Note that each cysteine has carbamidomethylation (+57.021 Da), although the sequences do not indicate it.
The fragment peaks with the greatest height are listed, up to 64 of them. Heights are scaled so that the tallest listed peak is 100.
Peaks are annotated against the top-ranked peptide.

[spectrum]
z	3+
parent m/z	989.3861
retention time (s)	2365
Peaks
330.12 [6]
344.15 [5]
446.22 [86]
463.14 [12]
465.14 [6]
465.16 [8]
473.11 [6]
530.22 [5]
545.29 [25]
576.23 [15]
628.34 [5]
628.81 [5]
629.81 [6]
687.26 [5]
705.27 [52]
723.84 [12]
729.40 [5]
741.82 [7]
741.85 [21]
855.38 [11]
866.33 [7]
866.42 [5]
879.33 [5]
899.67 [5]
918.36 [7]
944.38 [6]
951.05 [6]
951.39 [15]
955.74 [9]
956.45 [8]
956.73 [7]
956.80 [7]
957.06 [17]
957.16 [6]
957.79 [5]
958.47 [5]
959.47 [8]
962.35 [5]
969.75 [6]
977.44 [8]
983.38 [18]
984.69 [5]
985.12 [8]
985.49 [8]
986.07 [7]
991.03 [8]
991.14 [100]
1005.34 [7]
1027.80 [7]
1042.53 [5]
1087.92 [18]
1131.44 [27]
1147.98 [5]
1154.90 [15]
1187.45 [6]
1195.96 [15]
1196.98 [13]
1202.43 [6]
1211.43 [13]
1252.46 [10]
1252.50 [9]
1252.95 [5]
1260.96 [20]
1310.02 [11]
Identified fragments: 446.22 -> y4, 545.29 -> y5, 729.40 -> y7, 959.47 -> y9, 723.84 -> y13^2, 1087.92 -> y19^2, 1131.44 -> y20^2, 1195.96 -> y21^2, 1252.50 -> y22^2, 1310.02 -> y23^2, 463.14 -> b4, 576.23 -> b5, 705.27 -> b6, 879.33 -> b8, 1154.90 -> b20^2, 1211.43 -> b21^2, 1260.96 -> b22^2, 1187.45 -> y21-NH3^2, 330.12 -> b3-H2O, 687.26 -> b6-H2O, 1202.43 -> b21-H2O^2, 1252.46 -> b22-NH3^2, 956.73 -> precursor-H3PO4^3, 983.38 -> precursor-H2O^3, 957.06 -> precursor-H3PO4^3 isotope
Possible sequences:
* DTMDLESSSS[Phospho]EEEKEDDDDALVPDSK [doubtful]
* DTMDLESSS[Phospho]SEEEKEDDDDALVPDSK [doubtful]
* DTMDLESS[Phospho]SSEEEKEDDDDALVPDSK [doubtful]
Protein match: Transport and Golgi organization protein 1 homolog (MIA3, Q5JRA6)
Species: Homo sapiens

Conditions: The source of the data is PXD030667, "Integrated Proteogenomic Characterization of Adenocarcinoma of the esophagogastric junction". The sample under study is from Homo sapiens. Proteins were proteolysed with trypsin. The peptides were measured on autoflex.